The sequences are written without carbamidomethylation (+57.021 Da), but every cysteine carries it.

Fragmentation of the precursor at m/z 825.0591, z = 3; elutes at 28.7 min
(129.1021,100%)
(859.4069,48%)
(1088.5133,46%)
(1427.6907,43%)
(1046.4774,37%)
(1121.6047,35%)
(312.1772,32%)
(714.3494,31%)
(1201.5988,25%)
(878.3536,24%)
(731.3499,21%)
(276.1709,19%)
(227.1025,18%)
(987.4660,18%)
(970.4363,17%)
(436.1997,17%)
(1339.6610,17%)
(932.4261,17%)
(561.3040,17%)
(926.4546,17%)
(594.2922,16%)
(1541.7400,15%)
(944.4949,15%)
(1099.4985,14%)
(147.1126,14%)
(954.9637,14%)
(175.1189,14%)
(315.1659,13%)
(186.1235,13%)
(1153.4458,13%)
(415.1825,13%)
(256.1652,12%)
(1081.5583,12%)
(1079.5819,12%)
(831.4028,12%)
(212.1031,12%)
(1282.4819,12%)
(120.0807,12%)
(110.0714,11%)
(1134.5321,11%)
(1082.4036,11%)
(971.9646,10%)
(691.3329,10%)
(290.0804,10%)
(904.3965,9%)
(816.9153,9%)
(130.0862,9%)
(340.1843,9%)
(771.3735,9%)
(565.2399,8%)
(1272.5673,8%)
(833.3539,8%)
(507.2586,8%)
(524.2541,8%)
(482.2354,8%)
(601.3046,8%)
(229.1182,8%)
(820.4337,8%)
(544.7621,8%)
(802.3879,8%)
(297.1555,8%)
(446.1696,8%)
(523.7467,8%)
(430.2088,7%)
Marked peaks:
147.1126,y1
507.2586,y4
594.2922,y5
731.3499,y6
802.3879,y7
859.4069,y8
430.2088,y8++
987.4660,y9
1088.5133,y10
544.7621,y10++
1201.5988,y11
601.3046,y11++
1427.6907,y13
714.3494,y13++
1541.7400,y14
771.3735,y14++
926.4546,y17++
954.9637,y18++
1099.4985,y20++
276.1709,b2
436.1997,b3
565.2399,b4
833.3539,b7
932.4261,b8
1046.4774,b9
523.7467,b9++
1272.5673,b11
129.1021,y1-H2O
130.0862,y1-NH3
970.4363,y9-NH3
212.1031,internal PN
227.1025,internal PE
290.0804,internal CE
340.1843,internal PEL
110.0714,imm. H
120.0807,imm. F
Peptide: FKCEGPNVNPELTQGAHSSCLK
How sure: 99%
Competing matches: none
Formula: C104H165N31O35S2 | Monoisotopic mass: 2472.1526 Da | Protein match: Coiled-coil domain-containing protein 141 (CCDC141, Q6ZP82) | Species: Homo sapiens | Neutral mass: 2472.155 Da

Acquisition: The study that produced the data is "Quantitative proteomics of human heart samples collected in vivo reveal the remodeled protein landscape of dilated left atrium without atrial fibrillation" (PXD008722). Organism(s): Homo sapiens. Conditions of this sample: material: right atrium biopsy; clinical group: mitral valve regurgitation; fraction: 10. For digestion, trypsin was used. The measurements used Q Exactive as the mass spectrometer and HCD for fragmentation.